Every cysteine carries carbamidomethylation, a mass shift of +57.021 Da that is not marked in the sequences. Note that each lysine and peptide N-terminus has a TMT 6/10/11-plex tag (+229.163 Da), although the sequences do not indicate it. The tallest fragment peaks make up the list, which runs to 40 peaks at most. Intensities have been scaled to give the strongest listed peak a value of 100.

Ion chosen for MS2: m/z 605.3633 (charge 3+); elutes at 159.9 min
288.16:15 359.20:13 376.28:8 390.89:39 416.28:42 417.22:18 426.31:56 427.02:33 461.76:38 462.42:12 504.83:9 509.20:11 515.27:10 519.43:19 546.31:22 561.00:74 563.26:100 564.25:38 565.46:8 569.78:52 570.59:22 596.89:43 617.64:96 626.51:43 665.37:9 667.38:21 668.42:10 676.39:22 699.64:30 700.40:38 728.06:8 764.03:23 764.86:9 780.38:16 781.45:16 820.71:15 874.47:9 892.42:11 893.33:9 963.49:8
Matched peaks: 288.16 (y2), 359.20 (y3), 390.89 (b6++), 416.28 (y4), 461.76 (b8++), 519.43 (b9++), 546.31 (y5-NH3), 561.00 (b10-H2O++), 563.26 (y5), 564.25 (y5 13C), 569.78 (b10++), 626.51 (b11++), 667.38 (b5), 668.42 (b5 13C), 676.39 (y6), 700.40 (b12++), 764.03 (b14++), 780.38 (b6), 820.71 (b15++), 874.47 (y8-H2O), 892.42 (y8), 963.49 (y9)
Match: LVGPAIAADTLFGALR
Probability: 0.99
Alternative assignments: none
PTMs: only the fixed ones; Monoisotopic mass: 1813.0665 Da; Precursor mass error: +0.9 ppm; Bonds covered: 11 of 15; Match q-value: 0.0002; Stretches of unproven order: L1-A5

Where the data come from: This one is from Paratrimastix pyriformis. enzyme=trypsin. Instrument: Orbitrap Fusion; fragmentation: CID. Low-resolution MS/MS; allow 0.5 m/z on fragment masses.